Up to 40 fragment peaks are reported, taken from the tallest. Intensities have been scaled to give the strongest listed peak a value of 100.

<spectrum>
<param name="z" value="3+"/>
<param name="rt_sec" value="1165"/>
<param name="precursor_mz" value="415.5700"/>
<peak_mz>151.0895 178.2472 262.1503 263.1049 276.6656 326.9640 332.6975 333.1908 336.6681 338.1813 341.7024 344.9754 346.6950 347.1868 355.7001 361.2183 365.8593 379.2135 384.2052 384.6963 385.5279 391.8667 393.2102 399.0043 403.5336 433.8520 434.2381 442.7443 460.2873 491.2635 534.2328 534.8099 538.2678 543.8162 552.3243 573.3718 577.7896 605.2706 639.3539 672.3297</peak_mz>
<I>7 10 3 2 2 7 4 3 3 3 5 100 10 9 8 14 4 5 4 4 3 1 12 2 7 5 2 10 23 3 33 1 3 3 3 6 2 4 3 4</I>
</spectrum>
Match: GTKQQEIVVSR [almost certain]
Modifications: none
Elemental formula: C52H93N17O18
Calculated mass: 1243.6884 Da
Mass error: -0.2 ppm
Explained intensity: 26%
Bond coverage: 5 of 10
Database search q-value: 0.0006
From protein: Splicing factor 3B subunit 3 (SF3B3, Q15393)
Location: 24-34
Organism: Homo sapiens
Observed mass: 1243.688 Da
Peak identities: 262.15 [y_2], 361.22 [y_3], 460.29 [y_4], 573.37 [y_5], 543.82 [y_9^2], 672.33 [b_6], 336.67 [b_6^2], 393.21 [b_7^2], 442.74 [b_8^2], 534.81 [y_9-18^2], 384.21 [b_7-18^2], 384.70 [b_7-17^2]

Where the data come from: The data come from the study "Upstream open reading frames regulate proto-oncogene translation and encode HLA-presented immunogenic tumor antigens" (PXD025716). The sample was sourced from Homo sapiens. Sample details: material: CD34-enriched hematopoietic progenitor cells from mobilized blood; clinical group: benign (no hematological malignancy); extract: HLA class I peptides (W6/32 immunoaffinity); method: nano-LC-MS/MS, Orbitrap Fusion Lumos, CID, positive. Digestion protocol: none (no protease). Fragmentation | CID.